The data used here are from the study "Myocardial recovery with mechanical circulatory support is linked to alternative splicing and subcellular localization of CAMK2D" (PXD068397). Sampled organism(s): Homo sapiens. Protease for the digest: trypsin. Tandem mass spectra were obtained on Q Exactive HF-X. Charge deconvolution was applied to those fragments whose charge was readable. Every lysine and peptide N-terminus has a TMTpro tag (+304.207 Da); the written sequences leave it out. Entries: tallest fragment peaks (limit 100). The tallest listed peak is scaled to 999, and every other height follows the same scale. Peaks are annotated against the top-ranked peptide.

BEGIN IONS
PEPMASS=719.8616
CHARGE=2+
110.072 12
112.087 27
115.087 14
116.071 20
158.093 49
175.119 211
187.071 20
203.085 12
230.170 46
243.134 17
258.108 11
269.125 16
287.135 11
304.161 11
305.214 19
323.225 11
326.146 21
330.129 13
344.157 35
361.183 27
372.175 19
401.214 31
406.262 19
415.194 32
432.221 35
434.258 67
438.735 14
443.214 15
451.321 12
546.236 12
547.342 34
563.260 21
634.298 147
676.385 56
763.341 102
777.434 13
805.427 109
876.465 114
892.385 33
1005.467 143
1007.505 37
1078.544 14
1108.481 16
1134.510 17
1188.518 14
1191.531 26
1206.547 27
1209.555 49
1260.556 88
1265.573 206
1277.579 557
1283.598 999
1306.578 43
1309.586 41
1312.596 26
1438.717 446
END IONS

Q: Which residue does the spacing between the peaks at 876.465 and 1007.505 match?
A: Between the peaks lies a gap of 131.040, matching methionine (M), for which the residue mass is 131.040.

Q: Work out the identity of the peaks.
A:
* 175.119 = y1 +R
* 304.161 = y2 +E
* 361.183 = y3 +G
* 432.221 = y4 +A
* 563.260 = y5 +M
* 634.298 = y6 +A
* 763.341 = y7 +E
* 892.385 = y8 +E
* 1005.467 = y9 +L
* 434.258 = b1 +E
* 547.342 = b2 +L
* 676.385 = b3 +E
* 805.427 = b4 +E
* 876.465 = b5 +A
* 1007.505 = b6 +M
* 1078.544 = b7 +A
* 158.093 = y1-NH3
* 287.135 = y2-NH3
* 344.157 = y3-NH3
* 415.194 = y4-NH3
* 546.236 = y5-NH3
* 406.262 = a1
* 777.434 = a4
* 1438.717 = precursor
* 258.108 = int. AGE
* 330.129 = int. EEA
* 372.175 = int. LEE
* 443.214 = int. LEEA
* 112.087 = immonium R-NH3
* 305.214 = tag ion

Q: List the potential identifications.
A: ELEEAMAGER, probability 99%

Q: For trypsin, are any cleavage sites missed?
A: It has none.